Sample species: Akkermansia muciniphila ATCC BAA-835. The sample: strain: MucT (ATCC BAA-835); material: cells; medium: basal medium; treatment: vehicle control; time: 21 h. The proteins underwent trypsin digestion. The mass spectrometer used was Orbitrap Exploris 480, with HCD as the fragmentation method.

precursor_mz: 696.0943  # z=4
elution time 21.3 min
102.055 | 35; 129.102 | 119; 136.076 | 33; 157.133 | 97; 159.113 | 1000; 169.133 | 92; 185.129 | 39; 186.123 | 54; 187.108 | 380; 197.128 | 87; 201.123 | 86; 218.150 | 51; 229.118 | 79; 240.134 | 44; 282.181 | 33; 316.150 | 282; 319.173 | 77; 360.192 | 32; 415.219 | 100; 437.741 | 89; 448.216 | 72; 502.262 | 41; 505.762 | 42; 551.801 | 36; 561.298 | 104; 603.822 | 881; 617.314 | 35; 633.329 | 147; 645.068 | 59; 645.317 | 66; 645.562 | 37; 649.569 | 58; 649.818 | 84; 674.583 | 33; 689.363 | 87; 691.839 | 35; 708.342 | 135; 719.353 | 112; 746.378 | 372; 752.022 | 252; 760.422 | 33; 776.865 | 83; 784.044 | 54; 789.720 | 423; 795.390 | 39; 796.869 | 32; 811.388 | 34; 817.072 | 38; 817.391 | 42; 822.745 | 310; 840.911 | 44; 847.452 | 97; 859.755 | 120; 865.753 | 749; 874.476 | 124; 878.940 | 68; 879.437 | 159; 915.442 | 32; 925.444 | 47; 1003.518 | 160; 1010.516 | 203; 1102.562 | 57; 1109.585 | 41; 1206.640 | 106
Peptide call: SVEVLMGRNDKDGDYVEKGQLEGSR - 0.99
Mods: none; Chemical formula: C115H189N35O43S; Monoisotopic mass: 2780.3399 Da; Intensity explained: 66%; Cleavages seen: 17 of 24; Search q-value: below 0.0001; Neutral mass: 2780.348 Da; Order not fixed by the main ion series: S1-V2, G7-D10, G13-D14, G23-R25
Peak identities: {"102.055": "imm E", "136.076": "imm Y", "159.113": "a2", "186.123": "internal KG", "187.108": "b2", "201.123": "internal VE-28", "229.118": "internal VE", "316.150": "b3", "319.173": "y3", "415.219": "b4", "437.741": "y8^2", "448.216": "y4", "502.262": "y9^2", "551.801": "y10^2", "561.298": "y5", "633.329": "y11^2", "649.569": "y23^4", "649.818": "y23^4+i", "689.363": "y6", "691.839": "parent-17^4", "708.342": "y19^3", "719.353": "y13^2", "746.378": "y7", "752.022": "y20^3", "776.865": "y14^2", "789.720": "y21^3", "822.745": "y22^3", "840.911": "y15^2", "865.753": "y23^3", "874.476": "y8", "1003.518": "y9"}